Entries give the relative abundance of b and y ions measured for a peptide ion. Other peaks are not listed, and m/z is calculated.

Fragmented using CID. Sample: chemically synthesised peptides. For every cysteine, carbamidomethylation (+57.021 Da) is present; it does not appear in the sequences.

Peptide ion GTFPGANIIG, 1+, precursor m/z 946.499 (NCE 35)
531.256|3.0 b6,
641.362|100.0 y7,
645.299|4.0 b7,
758.383|31.0 b8,
788.430|22.0 y8,
871.467|52.0 b9

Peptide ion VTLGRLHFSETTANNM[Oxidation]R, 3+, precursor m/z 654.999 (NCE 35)
201.123|5.9 b2,
264.169|3.9 b5^2+,
275.624|3.9 y4^2+,
314.207|3.9 b3,
320.711|2.0 b6^2+,
322.154|7.8 y2,
361.666|2.0 y6^2+,
371.229|3.9 b4,
389.240|9.8 b7^2+,
412.190|7.8 y7^2+,
436.197|7.8 y3,
462.774|37.3 b8^2+,
476.711|5.9 y8^2+,
506.290|25.5 b9^2+,
520.227|5.9 y9^2+,
527.330|15.7 b5,
550.240|37.3 y4,
570.812|52.9 b10^2+,
593.761|17.7 y10^2+,
621.277|100.0 y5,
640.414|51.0 b6,
662.291|3.9 y11^2+,
671.859|19.6 b12^2+,
707.378|19.6 b13^2+,
718.833|7.8 y12^2+,
722.325|37.3 y6,
764.399|17.7 b14^2+,
777.473|58.8 b7,
796.884|11.8 y13^2+,
821.421|11.8 b15^2+,
823.373|39.2 y7,
825.394|31.4 y14^2+,
881.936|51.0 y15^2+,
894.939|13.7 b16^2+,
924.541|9.8 b8,
932.460|25.5 y16^2+,
952.415|13.7 y8,
1011.573|2.0 b9,
1039.447|23.5 y9,
1140.616|3.9 b10,
1186.516|7.8 y10

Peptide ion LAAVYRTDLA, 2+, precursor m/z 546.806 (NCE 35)
185.128|15.0 b2,
203.139|5.0 y2,
256.166|20.0 b3,
318.166|3.0 y3,
337.703|1.0 b6^2+,
355.234|20.0 b4,
369.693|2.0 y6^2+,
388.227|15.0 b7^2+,
419.214|9.0 y4,
445.740|22.0 b8^2+,
454.745|17.0 y8^2+,
490.264|17.0 y9^2+,
502.282|76.0 b9^2+,
518.297|26.0 b5,
575.315|17.0 y5,
674.398|13.0 b6,
738.378|100.0 y6,
775.446|8.0 b7,
837.446|23.0 y7,
890.473|32.0 b8,
908.484|59.0 y8,
979.521|5.0 y9,
1003.557|2.0 b9

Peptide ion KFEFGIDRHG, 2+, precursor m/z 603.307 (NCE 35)
213.098|7.0 y2,
276.171|8.0 b2,
299.159|5.0 y5^2+,
305.155|3.0 b5^2+,
327.670|2.0 y6^2+,
369.199|37.0 y3,
401.204|12.0 y7^2+,
405.213|12.0 b3,
419.211|7.0 b7^2+,
465.725|4.0 y8^2+,
484.226|20.0 y4,
497.261|2.0 b8^2+,
539.259|83.0 y9^2+,
552.282|23.0 b4,
565.791|100.0 b9^2+,
597.310|9.0 y5,
609.303|2.0 b5,
654.332|37.0 y6,
722.387|7.0 b6,
801.400|58.0 y7,
837.414|35.0 b7,
930.443|43.0 y8,
993.515|13.0 b8,
1077.511|34.0 y9

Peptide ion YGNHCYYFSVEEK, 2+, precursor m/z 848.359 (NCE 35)
276.155|14.1 y2,
335.135|1.0 b3,
369.687|2.0 y6^2+,
398.148|1.0 b6^2+,
405.198|14.1 y3,
472.194|17.2 b4,
504.266|15.1 y4,
591.298|42.4 y5,
596.729|6.1 b9^2+,
612.766|3.0 y9^2+,
632.225|30.3 b5,
646.264|2.0 b10^2+,
681.295|90.9 y10^2+,
710.785|14.1 b11^2+,
738.367|73.7 y6,
766.827|35.4 y12^2+,
775.306|7.1 b12^2+,
795.288|52.5 b6,
901.430|48.5 y7,
958.351|34.4 b7,
1064.494|74.8 y8,
1105.420|48.5 b8,
1192.452|19.2 b9,
1224.524|100.0 y9,
1291.520|30.3 b10,
1361.583|20.2 y10,
1420.563|55.6 b11,
1532.647|4.0 y12,
1549.605|21.2 b12

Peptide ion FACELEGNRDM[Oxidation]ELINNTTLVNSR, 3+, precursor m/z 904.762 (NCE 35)
376.194|11.4 y3,
379.143|4.5 b3,
475.262|13.6 y4,
508.186|4.5 b4,
566.309|2.3 y10^2+,
588.346|9.1 y5,
596.756|4.5 b10^2+,
621.270|4.5 b5,
622.852|9.1 y11^2+,
670.274|9.1 b11^2+,
687.373|6.8 y12^2+,
689.394|25.0 y6,
734.795|27.3 b12^2+,
750.313|18.2 b6,
760.891|9.1 y13^2+,
790.442|25.0 y7,
791.337|100.0 b13^2+,
807.334|9.1 b7,
818.404|9.1 y14^2+,
847.879|25.0 b14^2+,
896.455|79.5 y15^2+,
921.377|2.3 b8,
953.476|4.5 y16^2+,
961.922|9.1 b16^2+,
981.987|9.1 y17^2+,
1012.446|13.6 b17^2+,
1018.528|38.6 y9,
1046.508|6.8 y18^2+,
1062.970|2.3 b18^2+,
1077.478|11.4 b9,
1131.612|15.9 y10,
1167.571|4.5 y20^2+,
1169.046|13.6 b20^2+,
1192.505|6.8 b10,
1226.068|4.5 b21^2+,
1244.696|4.5 y11,
1247.587|6.8 y21^2+,
1269.584|6.8 b22^2+,
1339.541|4.5 b11,
1373.738|2.3 y12,
1468.583|9.1 b12,
1694.751|2.3 b14

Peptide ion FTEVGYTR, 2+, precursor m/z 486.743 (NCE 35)
175.119|2.0 y1,
249.123|29.0 b2,
276.167|7.0 y2,
362.685|1.0 y6^2+,
378.166|18.0 b3,
413.209|5.0 y7^2+,
439.230|11.0 y3,
477.234|100.0 b4,
496.251|58.0 y4,
534.256|6.0 b5,
595.320|31.0 y5,
697.319|2.0 b6,
724.362|63.0 y6,
825.410|5.0 y7

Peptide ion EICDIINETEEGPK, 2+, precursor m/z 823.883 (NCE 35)
301.187|7.0 y3,
403.165|2.0 b3,
430.230|5.0 y4,
518.192|7.0 b4,
559.272|12.0 y5,
631.276|22.0 b5,
660.320|23.0 y6,
702.819|43.0 y12^2+,
744.360|22.0 b6,
759.361|2.0 y13^2+,
789.362|16.0 y7,
858.403|4.0 b7,
903.405|100.0 y8,
987.445|7.0 b8,
1016.490|84.0 y9,
1088.493|5.0 b9,
1129.573|8.0 y10,
1217.535|2.0 b10,
1244.600|13.0 y11,
1346.578|6.0 b11,
1403.599|2.0 b12,
1404.631|7.0 y12

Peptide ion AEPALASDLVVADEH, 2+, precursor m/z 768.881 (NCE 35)
400.146|4.0 y3,
471.183|8.0 y4,
482.261|5.0 b5,
553.298|6.0 b6,
570.252|9.0 y5,
640.330|2.0 b7,
669.320|100.0 y6,
782.404|2.0 y7,
868.441|4.0 b9,
897.431|5.0 y8,
967.509|8.0 b10,
984.463|13.0 y9,
1055.500|14.0 y10,
1066.578|7.0 b11,
1137.615|5.0 b12,
1168.584|3.0 y11,
1336.674|2.0 y13

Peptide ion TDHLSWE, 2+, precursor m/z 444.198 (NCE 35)
148.060|46.0 y1,
217.082|2.0 b2,
334.140|44.0 y2,
336.161|1.0 y5^2+,
354.141|6.0 b3,
370.672|21.0 b6^2+,
421.172|33.0 y3,
467.225|17.0 b4,
534.256|3.0 y4,
554.257|51.0 b5,
671.315|3.0 y5,
740.336|100.0 b6

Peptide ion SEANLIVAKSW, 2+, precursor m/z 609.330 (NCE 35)
205.097|16.0 y1,
217.082|9.0 b2,
288.119|5.0 b3,
292.129|49.0 y2,
402.162|8.0 b4,
420.224|59.0 y3,
463.769|1.0 b9^2+,
491.261|65.0 y4,
501.293|3.0 y9^2+,
507.285|4.0 b10^2+,
515.246|45.0 b5,
565.814|3.0 y10^2+,
590.330|100.0 y5,
628.330|28.0 b6,
703.414|86.0 y6,
727.398|27.0 b7,
798.436|35.0 b8,
816.498|12.0 y7,
926.531|47.0 b9,
930.541|9.0 y8,
1001.578|15.0 y9,
1013.563|41.0 b10

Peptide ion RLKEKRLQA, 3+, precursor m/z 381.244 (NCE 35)
199.647|8.6 b3^2+,
264.169|8.6 b4^2+,
270.192|11.4 b2,
308.200|88.6 y5^2+,
328.216|11.4 b5^2+,
331.198|14.3 y3,
372.722|11.4 y6^2+,
398.287|40.0 b3,
406.267|22.9 b6^2+,
436.769|5.7 y7^2+,
462.809|17.1 b7^2+,
487.299|17.1 y4,
493.311|5.7 y8^2+,
527.330|100.0 b4,
615.394|14.3 y5,
744.436|5.7 y6

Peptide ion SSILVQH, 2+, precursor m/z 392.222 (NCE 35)
156.077|7.0 y1,
175.071|8.0 b2,
248.648|3.0 y4^2+,
284.135|3.0 y2,
288.155|9.0 b3,
305.190|9.0 y5^2+,
348.706|2.0 y6^2+,
383.204|100.0 y3,
401.239|7.0 b4,
496.288|35.0 y4,
500.308|4.0 b5,
609.372|21.0 y5,
628.366|2.0 b6